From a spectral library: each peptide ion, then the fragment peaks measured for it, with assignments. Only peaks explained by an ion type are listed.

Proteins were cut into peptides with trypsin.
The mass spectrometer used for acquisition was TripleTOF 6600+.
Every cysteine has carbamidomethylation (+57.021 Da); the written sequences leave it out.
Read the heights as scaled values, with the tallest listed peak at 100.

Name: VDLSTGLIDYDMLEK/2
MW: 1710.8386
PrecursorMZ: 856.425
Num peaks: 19
136.08 15 immonium Y
215.10 19 b2
300.19 8 a3
328.19 35 b3
342.21 8 LID internal
397.21 8 b4-H2O
520.28 15 y4
573.30 12 b6
635.32 12 y5
668.37 15 b7-H2O
686.37 8 b7
798.36 39 y6
913.40 42 y7
1026.48 51 y8
1077.55 12 b10
1139.57 16 y9
1196.60 100 y10
1297.63 54 y11
1384.67 65 y12
Match probability: 0.99

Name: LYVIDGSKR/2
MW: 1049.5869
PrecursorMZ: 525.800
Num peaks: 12
136.08 10 immonium Y
175.12 3 y1
249.16 36 a2
277.16 42 b2
376.23 4 b3
387.72 7 y7++
447.27 14 y4
562.30 20 y5
675.38 34 y6
774.45 50 y7
937.51 17 y8
1050.59 100 p
Match probability: 0.99

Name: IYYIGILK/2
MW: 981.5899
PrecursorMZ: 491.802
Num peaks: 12
136.08 15 immonium Y
147.11 1 y1
249.16 55 a2
260.20 5 y2
277.15 25 b2
430.31 11 y4
435.26 1 y7++
440.22 5 b3
543.39 12 y5
610.33 3 b5
706.45 100 y6
869.51 49 y7
Match probability: 0.99